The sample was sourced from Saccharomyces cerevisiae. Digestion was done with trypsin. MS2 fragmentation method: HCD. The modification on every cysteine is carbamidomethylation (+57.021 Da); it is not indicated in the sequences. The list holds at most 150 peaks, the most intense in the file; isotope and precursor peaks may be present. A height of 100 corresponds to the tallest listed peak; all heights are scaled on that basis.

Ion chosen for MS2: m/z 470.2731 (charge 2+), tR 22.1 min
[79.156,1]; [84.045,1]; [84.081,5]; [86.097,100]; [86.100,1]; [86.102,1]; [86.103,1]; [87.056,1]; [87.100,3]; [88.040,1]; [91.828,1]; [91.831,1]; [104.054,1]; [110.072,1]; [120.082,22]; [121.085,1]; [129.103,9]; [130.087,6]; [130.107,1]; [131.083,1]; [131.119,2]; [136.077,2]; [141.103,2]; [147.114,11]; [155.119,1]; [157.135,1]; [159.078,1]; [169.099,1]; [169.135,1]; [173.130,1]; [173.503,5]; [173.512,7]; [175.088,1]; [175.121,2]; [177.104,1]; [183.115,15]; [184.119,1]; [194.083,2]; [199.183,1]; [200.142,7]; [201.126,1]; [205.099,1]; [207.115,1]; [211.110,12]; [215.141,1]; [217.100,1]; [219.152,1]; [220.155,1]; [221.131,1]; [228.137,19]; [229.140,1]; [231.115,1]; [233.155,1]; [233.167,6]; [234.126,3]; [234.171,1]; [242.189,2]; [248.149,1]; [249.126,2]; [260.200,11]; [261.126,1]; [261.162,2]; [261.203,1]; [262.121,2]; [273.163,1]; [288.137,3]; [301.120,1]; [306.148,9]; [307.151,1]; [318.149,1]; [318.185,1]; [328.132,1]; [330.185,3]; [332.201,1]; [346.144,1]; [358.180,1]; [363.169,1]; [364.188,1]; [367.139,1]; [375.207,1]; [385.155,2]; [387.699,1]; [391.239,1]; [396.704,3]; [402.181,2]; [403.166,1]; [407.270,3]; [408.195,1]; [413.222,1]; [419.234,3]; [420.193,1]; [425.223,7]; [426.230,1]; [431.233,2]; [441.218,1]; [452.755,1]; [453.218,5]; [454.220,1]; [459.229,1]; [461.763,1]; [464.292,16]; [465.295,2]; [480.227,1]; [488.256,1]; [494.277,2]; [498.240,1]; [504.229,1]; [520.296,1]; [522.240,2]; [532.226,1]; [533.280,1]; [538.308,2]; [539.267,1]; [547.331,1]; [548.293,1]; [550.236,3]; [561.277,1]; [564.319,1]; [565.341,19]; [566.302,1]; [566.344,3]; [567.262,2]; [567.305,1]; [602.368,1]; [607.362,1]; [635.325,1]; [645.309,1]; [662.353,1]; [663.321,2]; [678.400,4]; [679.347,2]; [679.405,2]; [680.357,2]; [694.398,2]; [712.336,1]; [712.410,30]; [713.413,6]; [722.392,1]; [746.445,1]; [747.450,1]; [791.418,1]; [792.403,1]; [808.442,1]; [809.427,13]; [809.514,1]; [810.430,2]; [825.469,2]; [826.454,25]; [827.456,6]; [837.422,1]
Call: LNFTGFIK (99%)
Formula: C46H70N10O11 | Calculated monoisotopic mass: 938.5226 Da | Bond coverage: 7 of 7 | Taxon: Saccharomyces cerevisiae | Precursor neutral mass: 938.532 Da | Residues the ladder does not order: none
Labelled peaks:
| m/z | ion |
|---|---|
| 84.08 | imm K-17 |
| 86.10 | imm L/I |
| 87.06 | imm N |
| 120.08 | imm F |
| 121.09 | imm F+i |
| 129.10 | y1-18 |
| 130.09 | y1-17 |
| 130.11 | y1-18+i |
| 131.08 | int. TG-28 |
| 147.11 | y1 |
| 159.08 | int. TG |
| 177.10 | int. GF-28 |
| 200.14 | a2 |
| 205.10 | int. GF |
| 211.11 | b2-17 |
| 221.13 | int. FT-28 |
| 228.14 | b2 |
| 229.14 | b2+i |
| 231.12 | int. FT-18 |
| 233.17 | int. FI-28 |
| 234.13 | int. NF-28 |
| 234.17 | int. FI-28+i |
| 242.19 | y2-18 |
| 249.13 | int. FT |
| 260.20 | y2 |
| 261.16 | int. FI |
| 261.20 | y2+i |
| 262.12 | int. NF |
| 288.14 | int. FTG-18 |
| 306.15 | int. FTG |
| 307.15 | int. FTG+i |
| 318.19 | int. GFI |
| 358.18 | b3-17 |
| 363.17 | int. NFT |
| 375.21 | b3 |
| 407.27 | y3 |
| 419.23 | int. TGFI |
| 420.19 | int. NFTG |
| 453.22 | int. FTGF |
| 454.22 | int. FTGF+i |
| 459.23 | b4-17 |
| 461.76 | parent-17^2 |
| 464.29 | y4 |
| 465.30 | y4+i |
| 533.28 | b5 |
| 547.33 | y5-18 |
| 565.34 | y5 |
| 566.34 | y5+i |
| 663.32 | b6-17 |
| 694.40 | y6-18 |
| 712.41 | y6 |
| 713.41 | y6+i |
| 808.44 | y7-18 |
| 809.43 | y7-17 |
| 810.43 | y7-17+i |
| 826.45 | y7 |
| 827.46 | y7+i |